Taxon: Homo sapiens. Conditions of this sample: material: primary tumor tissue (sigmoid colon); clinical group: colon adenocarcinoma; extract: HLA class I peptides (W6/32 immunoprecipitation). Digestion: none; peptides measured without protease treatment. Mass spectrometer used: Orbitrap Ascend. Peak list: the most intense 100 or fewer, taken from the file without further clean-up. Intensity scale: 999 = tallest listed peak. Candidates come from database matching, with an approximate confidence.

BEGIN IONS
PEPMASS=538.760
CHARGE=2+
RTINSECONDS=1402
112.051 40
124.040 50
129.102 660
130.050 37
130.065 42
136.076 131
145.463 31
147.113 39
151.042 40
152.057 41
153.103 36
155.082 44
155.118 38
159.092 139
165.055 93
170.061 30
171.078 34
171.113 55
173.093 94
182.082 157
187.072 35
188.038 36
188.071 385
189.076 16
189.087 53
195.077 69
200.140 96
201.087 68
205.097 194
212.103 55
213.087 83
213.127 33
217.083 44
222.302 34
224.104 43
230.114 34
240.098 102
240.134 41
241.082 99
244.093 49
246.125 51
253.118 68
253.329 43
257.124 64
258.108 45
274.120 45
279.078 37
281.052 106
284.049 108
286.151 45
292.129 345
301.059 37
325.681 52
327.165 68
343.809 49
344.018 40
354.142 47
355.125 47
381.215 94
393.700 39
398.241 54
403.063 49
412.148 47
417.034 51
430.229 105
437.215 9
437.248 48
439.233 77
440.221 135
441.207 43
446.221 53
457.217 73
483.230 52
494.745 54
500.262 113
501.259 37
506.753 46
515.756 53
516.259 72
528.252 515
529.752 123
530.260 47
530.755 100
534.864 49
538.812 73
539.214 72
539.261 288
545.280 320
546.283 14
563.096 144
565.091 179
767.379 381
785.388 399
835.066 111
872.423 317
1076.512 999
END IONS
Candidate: RENGAKESW - 99%
Calculated monoisotopic mass: 1075.5047 Da
Share of listed intensity explained: 35%
Cleavages seen: 5 of 8
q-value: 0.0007
Organism: Homo sapiens
Neutral mass: 1075.505 Da
Stretches of unproven order: R1-E2, N3-G4, K6-E7
Identified fragments: 1076.512 parent, 528.252 b5, 785.388 b7, 767.379 b7-H2O, 292.129 y2, 872.423 b8, 205.097 y1, 159.092 immonium W, 529.752 parent-H2O(2+), 457.217 b4, 274.120 y2-H2O, 286.151 b2